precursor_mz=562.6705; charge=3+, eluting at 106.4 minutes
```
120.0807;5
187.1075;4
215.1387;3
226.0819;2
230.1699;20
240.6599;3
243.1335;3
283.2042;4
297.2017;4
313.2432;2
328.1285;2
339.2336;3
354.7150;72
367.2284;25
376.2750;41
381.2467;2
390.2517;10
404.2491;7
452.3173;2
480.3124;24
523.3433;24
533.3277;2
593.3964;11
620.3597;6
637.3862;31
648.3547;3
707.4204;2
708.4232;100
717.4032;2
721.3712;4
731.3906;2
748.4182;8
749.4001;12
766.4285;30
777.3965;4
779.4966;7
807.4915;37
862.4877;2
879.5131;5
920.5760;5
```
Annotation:
y(1) 376.2750
y(2) 523.3433
y(3) 637.3862
y(4) 766.4285
y(5) 879.5131
b(1) 367.2284
b(2) 480.3124
b(2)(2+) 240.6599
b(3) 593.3964
b(3)(2+) 297.2017
b(4) 708.4232
b(4)(2+) 354.7150
b(5) 807.4915
b(5)(2+) 404.2491
b(6) 920.5760
y(3)-NH3 620.3597
y(4)-H2O 748.4182
y(4)-NH3 749.4001
y(5)-NH3 862.4877
a(1) 339.2336
a(2) 452.3173
a(5) 779.4966
internal IE-CO 215.1387
internal IE 243.1335
imm F 120.0807
intact tag 230.1699
Suggested sequence: [+229.1629]-HLLDVIENFK[+229.1629]
Estimated confidence: very high
Modifications: a TMT 6/10/11-plex tag on the N-terminus and a TMT 6/10/11-plex tag on K10; Calculated monoisotopic mass: 1684.9918 Da; Matched intensity: 91%; Backbone bonds with an ion: 9 of 9; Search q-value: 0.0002; Organism: Drosophila melanogaster; Measured neutral mass: 1684.990 Da; Residues whose order the peaks leave open: none

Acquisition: This one is from Drosophila melanogaster. Recorded for this sample: run type: fraction series; strain: w1118; material: thorax (skeletal muscle), male; mixed conditions: age 1 week and 8 weeks; fraction: 9. The protein sample was treated with trypsin for digestion. Fragment spectra were generated by HCD and measured on Orbitrap Fusion.